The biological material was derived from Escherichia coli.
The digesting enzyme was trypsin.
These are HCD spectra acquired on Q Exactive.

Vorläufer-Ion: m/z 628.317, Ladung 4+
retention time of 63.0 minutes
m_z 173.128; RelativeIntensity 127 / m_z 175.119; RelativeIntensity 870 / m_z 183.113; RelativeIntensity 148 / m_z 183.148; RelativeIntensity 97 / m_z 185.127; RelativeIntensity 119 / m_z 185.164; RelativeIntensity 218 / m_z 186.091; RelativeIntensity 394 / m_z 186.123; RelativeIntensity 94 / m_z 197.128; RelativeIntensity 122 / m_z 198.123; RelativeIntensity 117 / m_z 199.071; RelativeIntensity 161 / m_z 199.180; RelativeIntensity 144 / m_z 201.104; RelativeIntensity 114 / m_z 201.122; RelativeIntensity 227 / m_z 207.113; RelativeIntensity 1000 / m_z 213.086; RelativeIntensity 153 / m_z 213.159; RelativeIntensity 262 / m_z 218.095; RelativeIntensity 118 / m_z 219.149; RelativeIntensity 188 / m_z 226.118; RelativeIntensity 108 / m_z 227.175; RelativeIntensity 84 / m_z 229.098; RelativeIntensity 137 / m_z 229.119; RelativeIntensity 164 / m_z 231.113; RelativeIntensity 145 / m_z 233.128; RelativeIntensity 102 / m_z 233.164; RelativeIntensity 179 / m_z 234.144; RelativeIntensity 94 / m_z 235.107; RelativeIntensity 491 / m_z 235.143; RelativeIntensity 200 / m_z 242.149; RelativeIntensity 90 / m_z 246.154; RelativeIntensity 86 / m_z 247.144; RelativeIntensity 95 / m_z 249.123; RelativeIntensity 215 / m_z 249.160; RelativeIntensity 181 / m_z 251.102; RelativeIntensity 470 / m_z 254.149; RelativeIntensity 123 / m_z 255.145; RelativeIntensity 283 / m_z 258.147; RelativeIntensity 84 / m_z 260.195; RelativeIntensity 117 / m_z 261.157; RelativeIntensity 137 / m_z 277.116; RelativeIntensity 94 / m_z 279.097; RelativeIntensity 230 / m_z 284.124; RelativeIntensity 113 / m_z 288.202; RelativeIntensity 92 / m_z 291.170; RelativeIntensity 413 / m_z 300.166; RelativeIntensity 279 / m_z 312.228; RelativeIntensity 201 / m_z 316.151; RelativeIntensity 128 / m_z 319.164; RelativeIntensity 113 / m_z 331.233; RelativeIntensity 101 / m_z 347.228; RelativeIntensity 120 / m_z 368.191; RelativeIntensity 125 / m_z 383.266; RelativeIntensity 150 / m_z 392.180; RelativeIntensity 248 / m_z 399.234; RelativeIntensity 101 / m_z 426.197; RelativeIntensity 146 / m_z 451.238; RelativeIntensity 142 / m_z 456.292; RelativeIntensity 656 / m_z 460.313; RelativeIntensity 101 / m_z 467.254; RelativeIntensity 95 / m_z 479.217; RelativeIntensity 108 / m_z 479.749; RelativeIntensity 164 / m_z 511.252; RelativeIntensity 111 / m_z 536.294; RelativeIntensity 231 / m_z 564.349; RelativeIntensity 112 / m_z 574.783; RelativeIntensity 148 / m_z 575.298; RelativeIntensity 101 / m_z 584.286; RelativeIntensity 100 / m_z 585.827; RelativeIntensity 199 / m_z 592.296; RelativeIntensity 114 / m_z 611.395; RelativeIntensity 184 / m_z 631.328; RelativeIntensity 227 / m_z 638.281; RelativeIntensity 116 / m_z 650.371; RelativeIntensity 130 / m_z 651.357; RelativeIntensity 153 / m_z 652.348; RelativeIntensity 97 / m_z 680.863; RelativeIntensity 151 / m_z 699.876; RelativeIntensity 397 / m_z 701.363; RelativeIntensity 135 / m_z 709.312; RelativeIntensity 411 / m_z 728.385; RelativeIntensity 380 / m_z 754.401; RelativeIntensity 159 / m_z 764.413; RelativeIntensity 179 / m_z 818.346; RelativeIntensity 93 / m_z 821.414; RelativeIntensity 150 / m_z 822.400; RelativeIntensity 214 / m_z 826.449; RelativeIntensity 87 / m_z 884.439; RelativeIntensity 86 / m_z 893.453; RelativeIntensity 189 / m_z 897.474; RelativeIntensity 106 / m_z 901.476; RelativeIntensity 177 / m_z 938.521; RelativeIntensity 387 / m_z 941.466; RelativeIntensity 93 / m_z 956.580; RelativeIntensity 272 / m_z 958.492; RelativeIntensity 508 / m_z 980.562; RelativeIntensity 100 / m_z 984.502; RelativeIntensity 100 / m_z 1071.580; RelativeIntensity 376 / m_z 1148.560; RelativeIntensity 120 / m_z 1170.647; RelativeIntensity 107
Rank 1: AYIDYVGSWGPMVLGHNH(cam)PAIR - very likely, 90%
PTMs: carbamidomethylation on H18
Intensity explained: 37%
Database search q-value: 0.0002
From protein: Glutamate-1-semialdehyde 2,1-aminomutase (hemL, Q8X4V5)
Residues: 51-72
Stretches of unproven order: A1-Y2, I3-V6, G7-S8, P19-A20
Assigned peaks: 175.119 = y1 +R; 288.202 = y2 +I; 456.292 = y4 +PA; 650.371 = y5 +H(cam); 764.413 = y6 +N; 901.476 = y7 +H; 451.238 = y7^2; 958.492 = y8 +G; 479.749 = y8^2; 1071.580 = y9 +L; 536.294 = y9^2; 1170.647 = y10 +V; 585.827 = y10^2; 651.357 = y11^2 +M; 699.876 = y12^2 +P; 728.385 = y13^2 +G; 821.414 = y14^2 +W; 893.453 = y16^2 +GS; 235.107 = b2 +AY; 884.439 = y7-17; 941.466 = y8-17; 207.113 = a2; 392.180 = int. YID